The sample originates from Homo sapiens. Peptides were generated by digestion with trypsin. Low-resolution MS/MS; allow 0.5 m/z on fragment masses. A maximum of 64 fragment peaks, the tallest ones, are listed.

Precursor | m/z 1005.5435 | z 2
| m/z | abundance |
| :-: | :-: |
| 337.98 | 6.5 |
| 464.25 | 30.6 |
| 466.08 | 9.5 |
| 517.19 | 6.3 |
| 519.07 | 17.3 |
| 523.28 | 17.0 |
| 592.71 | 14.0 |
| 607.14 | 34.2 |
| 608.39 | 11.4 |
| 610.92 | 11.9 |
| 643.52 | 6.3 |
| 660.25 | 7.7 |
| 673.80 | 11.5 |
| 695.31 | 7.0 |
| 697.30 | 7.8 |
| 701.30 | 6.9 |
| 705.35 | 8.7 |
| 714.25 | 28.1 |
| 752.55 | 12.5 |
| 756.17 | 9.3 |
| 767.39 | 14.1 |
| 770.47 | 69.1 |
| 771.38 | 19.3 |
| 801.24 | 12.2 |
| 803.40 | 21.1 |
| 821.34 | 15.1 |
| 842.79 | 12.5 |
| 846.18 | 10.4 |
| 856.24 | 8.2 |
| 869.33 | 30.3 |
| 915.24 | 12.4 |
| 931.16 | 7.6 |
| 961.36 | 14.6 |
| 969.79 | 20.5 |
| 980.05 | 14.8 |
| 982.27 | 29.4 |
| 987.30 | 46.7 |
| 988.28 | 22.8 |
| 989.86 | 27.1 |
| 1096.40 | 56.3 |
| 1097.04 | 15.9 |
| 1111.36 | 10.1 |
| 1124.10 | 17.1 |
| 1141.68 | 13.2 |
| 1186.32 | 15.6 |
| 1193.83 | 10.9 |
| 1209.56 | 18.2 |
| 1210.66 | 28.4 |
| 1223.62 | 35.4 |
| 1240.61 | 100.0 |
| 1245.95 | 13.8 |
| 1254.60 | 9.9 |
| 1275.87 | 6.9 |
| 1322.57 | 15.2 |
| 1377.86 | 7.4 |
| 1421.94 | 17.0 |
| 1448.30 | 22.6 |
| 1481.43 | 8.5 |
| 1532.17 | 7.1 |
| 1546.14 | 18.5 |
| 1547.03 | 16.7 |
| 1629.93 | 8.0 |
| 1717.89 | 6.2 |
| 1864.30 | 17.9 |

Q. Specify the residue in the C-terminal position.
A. Lysine, K.

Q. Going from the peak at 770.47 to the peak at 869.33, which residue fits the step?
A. The separation is 98.86, consistent with valine (V) at residue mass 99.07.

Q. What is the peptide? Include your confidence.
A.
1. LAEQFVLLNLVYE[Methyl]TTDK	0.90

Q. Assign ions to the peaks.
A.
| m/z | ion |
|---|---|
| 1240.61 | b11 |
| 770.47 | y6 |
| 1096.40 | y9 |
| 1223.62 | b11-NH3 |
| 607.14 | y5 |
| 464.25 | y4 |
| 869.33 | y7 |
| 982.27 | y8 |
| 771.38 | y6 13C |
| 1209.56 | y10 |
| 1421.94 | y12 |
| 1322.57 | y11 |
| 1141.68 | b10 |
| 801.24 | b7 |
| 1629.93 | b14-H2O |
| 660.25 | a6 |

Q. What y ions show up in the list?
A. y4, y5, y6, y7, y8, y9, y10, y11 and y12.

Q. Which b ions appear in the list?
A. b7, b10 and b11.

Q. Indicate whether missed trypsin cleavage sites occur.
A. Zero.

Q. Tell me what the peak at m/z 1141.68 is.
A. m/z 1141.68 corresponds to b10, i.e. the first 10 residues (LAEQFVLLNL), charge 1+.